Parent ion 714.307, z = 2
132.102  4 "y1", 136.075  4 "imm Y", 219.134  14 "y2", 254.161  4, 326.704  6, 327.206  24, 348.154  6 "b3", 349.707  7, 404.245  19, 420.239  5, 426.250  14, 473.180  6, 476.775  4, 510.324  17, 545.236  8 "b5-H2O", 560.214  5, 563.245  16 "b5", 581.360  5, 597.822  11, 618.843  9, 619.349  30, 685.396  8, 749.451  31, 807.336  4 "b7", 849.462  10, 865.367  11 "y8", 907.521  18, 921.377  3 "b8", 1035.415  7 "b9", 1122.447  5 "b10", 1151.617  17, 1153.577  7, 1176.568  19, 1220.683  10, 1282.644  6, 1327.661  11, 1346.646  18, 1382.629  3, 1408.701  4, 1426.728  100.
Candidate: SPYSQPM(ox)NNSSSL (confidence 0.99)
Calculated monoisotopic mass: 1426.6035 Da | Share of listed intensity explained: 16% | Cleavages seen: 8 of 12 | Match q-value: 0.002 | Species: Homo sapiens | Precursor neutral mass: 1426.599 Da | Residues whose order the peaks leave open: S1-Y3, S4-Q5, P6-M7

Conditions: Material from Homo sapiens was analysed. Recorded for this sample: strain: C1R.B*07:02; material: B-lymphoblastoid cells; genotype: transfected with HLA-B*07:02; treatment: uninfected; extract: HLA class I peptides immunopurified with W6/32 antibody; fraction: pool 1. No protease was added before measurement. Instrument used: Q Exactive.